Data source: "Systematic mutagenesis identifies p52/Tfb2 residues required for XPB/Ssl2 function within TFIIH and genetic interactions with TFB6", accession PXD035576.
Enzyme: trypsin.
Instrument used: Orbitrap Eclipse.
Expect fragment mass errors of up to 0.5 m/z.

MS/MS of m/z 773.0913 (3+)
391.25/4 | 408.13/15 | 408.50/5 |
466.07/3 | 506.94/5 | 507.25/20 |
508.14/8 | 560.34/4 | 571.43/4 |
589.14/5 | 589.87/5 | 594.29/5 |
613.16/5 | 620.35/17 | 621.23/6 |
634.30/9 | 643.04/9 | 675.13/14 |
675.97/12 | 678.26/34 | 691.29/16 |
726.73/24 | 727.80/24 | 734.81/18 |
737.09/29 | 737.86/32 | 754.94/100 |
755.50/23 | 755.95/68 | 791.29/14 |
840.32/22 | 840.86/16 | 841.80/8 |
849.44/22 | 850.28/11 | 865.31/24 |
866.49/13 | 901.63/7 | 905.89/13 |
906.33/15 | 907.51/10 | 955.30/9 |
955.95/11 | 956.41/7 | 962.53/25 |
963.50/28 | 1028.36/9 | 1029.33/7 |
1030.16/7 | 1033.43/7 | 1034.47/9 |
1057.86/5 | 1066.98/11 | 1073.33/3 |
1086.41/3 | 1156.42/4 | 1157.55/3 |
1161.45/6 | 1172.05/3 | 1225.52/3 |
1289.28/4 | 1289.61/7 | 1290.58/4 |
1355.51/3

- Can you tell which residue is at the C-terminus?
  Lysine [K].

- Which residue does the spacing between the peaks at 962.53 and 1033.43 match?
  The interval measures 70.90 and matches alanine (A), residue mass 71.04.

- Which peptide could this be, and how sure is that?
  ALGSFLFLIAQQYSSALVNFK - 0.99

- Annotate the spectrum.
  y3: 408.13
y4: 507.25
y5: 620.35
y6: 691.29
y9: 1028.36
y10: 1156.42
y11^2+: 643.04
y12: 1355.51
y12^2+: 678.26
y13^2+: 734.81
y14^2+: 791.29
y19^2+: 1066.98
b9: 962.53
b10: 1033.43
b12: 1289.61
b17^2+: 906.33
b18^2+: 955.95
y3-17: 391.25
y11-17^2+ or y11-18^2+: 634.30
b8 or b16^2+: 849.44
y8 or y15^2+: 865.31
y4 13C: 508.14
y5 13C: 621.23
y9 13C: 1029.33
y10 13C: 1157.55
b12 13C: 1290.58

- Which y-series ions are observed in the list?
  y3, y4, y5, y6, y9, y10, y11, y12, y13, y14 and y19.

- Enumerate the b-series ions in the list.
  b9, b10, b12, b17 and b18.

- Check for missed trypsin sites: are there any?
  Count: 0.

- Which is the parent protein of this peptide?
  U3 small nucleolar RNA-associated protein 10 (UTP10, P42945), residues 1041 to 1061.